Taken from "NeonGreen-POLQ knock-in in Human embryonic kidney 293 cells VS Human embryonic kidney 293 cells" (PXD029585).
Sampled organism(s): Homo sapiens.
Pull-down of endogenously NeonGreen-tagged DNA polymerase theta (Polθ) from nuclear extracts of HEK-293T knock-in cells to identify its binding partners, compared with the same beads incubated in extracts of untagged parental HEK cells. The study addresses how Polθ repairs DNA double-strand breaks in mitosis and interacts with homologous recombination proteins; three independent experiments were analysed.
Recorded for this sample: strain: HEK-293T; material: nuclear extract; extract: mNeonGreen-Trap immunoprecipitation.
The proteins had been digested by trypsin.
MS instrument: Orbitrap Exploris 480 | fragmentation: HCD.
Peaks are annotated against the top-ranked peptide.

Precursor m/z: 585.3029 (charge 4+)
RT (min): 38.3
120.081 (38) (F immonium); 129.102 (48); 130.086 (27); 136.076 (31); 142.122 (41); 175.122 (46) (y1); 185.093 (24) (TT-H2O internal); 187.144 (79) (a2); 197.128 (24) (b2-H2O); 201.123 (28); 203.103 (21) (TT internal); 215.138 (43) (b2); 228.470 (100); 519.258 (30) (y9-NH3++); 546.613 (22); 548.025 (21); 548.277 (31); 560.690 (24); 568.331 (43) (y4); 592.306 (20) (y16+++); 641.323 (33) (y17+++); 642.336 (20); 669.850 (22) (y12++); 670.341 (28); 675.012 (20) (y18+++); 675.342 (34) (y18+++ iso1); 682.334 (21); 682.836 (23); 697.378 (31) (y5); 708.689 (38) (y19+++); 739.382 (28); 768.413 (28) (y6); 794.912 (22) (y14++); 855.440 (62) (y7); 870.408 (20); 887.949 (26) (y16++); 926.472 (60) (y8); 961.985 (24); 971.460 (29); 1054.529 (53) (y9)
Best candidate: ITTTFGEHLNAVQASAEHQKR
Probability correct: 99%
Modifications: none; Chemical formula: C100H160N32O33; Share of listed intensity explained: 59%; Backbone bonds with an ion: 13 of 20; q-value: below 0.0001; Precursor neutral mass: 2337.182 Da; Residues the ladder does not order: I1-T2, G6-E7, H8-L9, N10-V12, H18-K20